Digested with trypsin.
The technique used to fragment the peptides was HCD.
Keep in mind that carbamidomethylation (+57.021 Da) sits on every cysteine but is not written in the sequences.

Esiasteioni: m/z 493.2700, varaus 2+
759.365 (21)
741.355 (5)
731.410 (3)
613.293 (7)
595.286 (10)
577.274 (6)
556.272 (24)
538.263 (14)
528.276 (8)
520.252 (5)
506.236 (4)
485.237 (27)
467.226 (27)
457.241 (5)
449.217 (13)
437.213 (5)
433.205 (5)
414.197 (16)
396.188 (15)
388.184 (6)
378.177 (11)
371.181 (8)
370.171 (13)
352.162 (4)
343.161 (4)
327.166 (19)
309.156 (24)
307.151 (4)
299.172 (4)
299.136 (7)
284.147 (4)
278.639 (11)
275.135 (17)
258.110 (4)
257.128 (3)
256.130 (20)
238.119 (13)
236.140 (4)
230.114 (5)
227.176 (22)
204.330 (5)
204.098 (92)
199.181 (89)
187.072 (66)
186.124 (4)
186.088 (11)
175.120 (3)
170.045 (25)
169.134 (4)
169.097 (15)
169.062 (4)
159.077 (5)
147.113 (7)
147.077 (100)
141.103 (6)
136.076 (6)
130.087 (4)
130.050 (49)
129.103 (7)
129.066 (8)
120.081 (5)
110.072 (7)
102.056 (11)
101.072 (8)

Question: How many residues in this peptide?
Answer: Residue count: 11.

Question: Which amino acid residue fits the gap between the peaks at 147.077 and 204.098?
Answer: They sit 57.021 apart, and that matches glycine (G) (residue mass 57.021).

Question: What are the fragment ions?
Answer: 147.077 [y1 +Q], 204.098 [y2 +G], 275.135 [y3 +A], 433.205 [y5 +SA], 759.365 [y9], 227.176 [b2 +LI], 129.066 [y1-H2O], 130.050 [y1-NH3], 186.088 [y2-H2O], 187.072 [y2-NH3], 258.110 [y3-NH3], 741.355 [y9-H2O], 199.181 [a2], 141.103 [int. PA-CO], 159.077 [int. AS], 169.097 [int. PA], 230.114 [int. ASA], 238.119 [int. PAS-H2O], 256.130 [int. PAS], 327.166 [int. PASA], 414.197 [int. PASAS], 485.237 [int. PASASA], 101.072 [immonium Q]

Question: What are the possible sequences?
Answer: LIPASASAAGQ
Probability: 0.99
Alternatives: nothing close

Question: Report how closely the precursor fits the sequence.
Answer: That is an error of +1.5 ppm, since the calculated m/z is 493.2693.

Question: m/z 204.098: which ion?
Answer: The peak at m/z 204.098 belongs to y2, i.e. the last 2 residues (GQ), charge 1+.

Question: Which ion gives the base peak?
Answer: You are looking at y1 at m/z 147.077, which corresponds to the last residue (Q), charge 1+.